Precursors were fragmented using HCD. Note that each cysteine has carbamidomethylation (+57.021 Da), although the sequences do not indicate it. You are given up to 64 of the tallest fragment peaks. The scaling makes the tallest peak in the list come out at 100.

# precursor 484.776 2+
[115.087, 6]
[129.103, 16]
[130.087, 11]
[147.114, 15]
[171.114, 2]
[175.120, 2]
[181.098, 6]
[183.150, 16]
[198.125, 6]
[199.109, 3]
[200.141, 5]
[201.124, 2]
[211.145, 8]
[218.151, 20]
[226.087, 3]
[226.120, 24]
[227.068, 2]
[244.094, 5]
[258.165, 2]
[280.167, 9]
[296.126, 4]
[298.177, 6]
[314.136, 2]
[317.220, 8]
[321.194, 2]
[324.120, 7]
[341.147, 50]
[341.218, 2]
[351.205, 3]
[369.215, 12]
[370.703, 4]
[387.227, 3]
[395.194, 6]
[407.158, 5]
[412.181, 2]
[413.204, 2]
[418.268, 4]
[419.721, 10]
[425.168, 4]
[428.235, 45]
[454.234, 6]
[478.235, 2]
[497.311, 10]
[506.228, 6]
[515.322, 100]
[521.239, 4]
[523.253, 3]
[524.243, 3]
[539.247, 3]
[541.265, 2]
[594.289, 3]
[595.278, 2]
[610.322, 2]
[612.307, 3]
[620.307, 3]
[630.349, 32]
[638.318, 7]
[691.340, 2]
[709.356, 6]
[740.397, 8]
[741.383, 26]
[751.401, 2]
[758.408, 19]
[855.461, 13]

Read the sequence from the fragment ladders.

Precursor m/z = 484.776, charge = 2+, neutral mass = 967.537 Da.

y ions, from the C-terminus, starting at water plus a proton (19.018):
y1 147.114: +128.096 = K
y2 218.151: +71.037 = A
y3 317.220: +99.069 = V
y4 418.268: +101.048 = T
y5 515.322: +97.054 = P
y6 630.349: +115.027 = D
y7 758.408: +128.059 = Q
y8 855.461: +97.053 = P
Going from the last y ion to the whole peptide (MH+): 113.08 = L/I

b series, reading in from the N-terminus, initial value a proton (1.007):
b2 211.145: +210.138 = a gap consistent with L/I + P
b4 454.234: +243.089 = a gap consistent with D + Q, or E + N, or G + W
b? 751.401: +297.167 = a stretch that the mass alone does not identify
Delta mass, final b ion to full peptide (MH+ minus water): 199.13 = a gap consistent with A + K

The peptide that matches is LPQDPTVAK, with a calculated mass of 967.534 Da. These steps cannot tell L from I.

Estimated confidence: 99%
Identified fragments: 129.10 -> y(1)-H2O, 130.09 -> y(1)-NH3, 147.11 -> y(1), 171.11 -> int. VA, 181.10 -> int. PT-H2O, 183.15 -> a(2), 198.13 -> int. PQ-CO, 199.11 -> int. PT, 200.14 -> y(2)-H2O, 201.12 -> y(2)-NH3, 211.15 -> b(2), 218.15 -> y(2), 226.12 -> int. PQ, 244.09 -> int. QD, 258.17 -> y(5)++, 280.17 -> int. PTV-H2O, 296.13 -> int. DPT-H2O, 298.18 -> int. PTV, 314.14 -> int. DPT, 317.22 -> y(3), 321.19 -> b(3)-H2O, 341.15 -> int. PQD, 369.22 -> int. PTVA, 370.70 -> y(7)-H2O++, 413.20 -> int. DPTV, 418.27 -> y(4), 419.72 -> y(8)-NH3++, 428.24 -> y(8)++, 454.23 -> b(4), 497.31 -> y(5)-H2O, 515.32 -> y(5), 539.25 -> int. PQDPT, 630.35 -> y(6), 638.32 -> int. PQDPTV, 740.40 -> y(7)-H2O, 741.38 -> y(7)-NH3, 751.40 -> b(7), 758.41 -> y(7), 855.46 -> y(8)